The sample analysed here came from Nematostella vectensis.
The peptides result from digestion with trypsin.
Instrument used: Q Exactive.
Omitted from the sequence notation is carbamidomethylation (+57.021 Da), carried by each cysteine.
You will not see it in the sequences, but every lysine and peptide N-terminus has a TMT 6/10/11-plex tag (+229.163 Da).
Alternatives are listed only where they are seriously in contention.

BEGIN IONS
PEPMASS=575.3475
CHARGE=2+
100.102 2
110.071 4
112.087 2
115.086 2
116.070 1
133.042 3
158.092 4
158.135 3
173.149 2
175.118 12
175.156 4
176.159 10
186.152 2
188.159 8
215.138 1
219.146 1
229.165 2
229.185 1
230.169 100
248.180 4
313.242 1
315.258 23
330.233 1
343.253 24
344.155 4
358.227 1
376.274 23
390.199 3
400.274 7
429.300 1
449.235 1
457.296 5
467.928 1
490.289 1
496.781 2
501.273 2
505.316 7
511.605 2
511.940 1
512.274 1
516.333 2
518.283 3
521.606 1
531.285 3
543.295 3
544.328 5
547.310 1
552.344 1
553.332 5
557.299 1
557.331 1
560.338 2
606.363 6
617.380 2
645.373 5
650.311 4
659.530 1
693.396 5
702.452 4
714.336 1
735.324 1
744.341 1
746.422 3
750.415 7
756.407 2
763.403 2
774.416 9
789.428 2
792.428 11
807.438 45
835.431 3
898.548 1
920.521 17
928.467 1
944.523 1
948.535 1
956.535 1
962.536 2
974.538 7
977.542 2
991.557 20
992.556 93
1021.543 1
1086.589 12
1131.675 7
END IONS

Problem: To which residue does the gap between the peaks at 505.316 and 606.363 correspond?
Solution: The residue matching the gap of 101.047 is threonine (T), residue mass 101.048.

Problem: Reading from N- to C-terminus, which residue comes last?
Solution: The residue is lysine (K).

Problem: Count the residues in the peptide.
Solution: 7 residues in total.

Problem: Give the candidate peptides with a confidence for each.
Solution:
1. IGGSTEK - probable
2. LGGSTEK - unlikely
The I/L forms fit the peaks equally well.

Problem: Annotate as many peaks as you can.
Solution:
230.169 → cleaved tag
315.258 → a1
343.253 → b1
376.274 → y1
400.274 → b2
429.300 → a3
457.296 → b3
505.316 → y2
516.333 → a4
544.328 → b4
606.363 → y3
617.380 → a5
645.373 → b5
693.396 → y4
746.422 → a6
750.415 → y5
756.407 → b6-H2O
774.416 → b6
789.428 → y6-H2O
807.438 → y6

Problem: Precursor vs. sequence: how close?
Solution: Calculation gives m/z 575.3476, hence an error of -0.2 ppm.

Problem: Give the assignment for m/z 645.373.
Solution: m/z 645.373 = b5; the first 5 residues (IGGST), charge 1+.

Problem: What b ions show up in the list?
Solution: b1, b2, b3, b4, b5 and b6.

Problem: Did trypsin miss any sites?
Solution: It has none.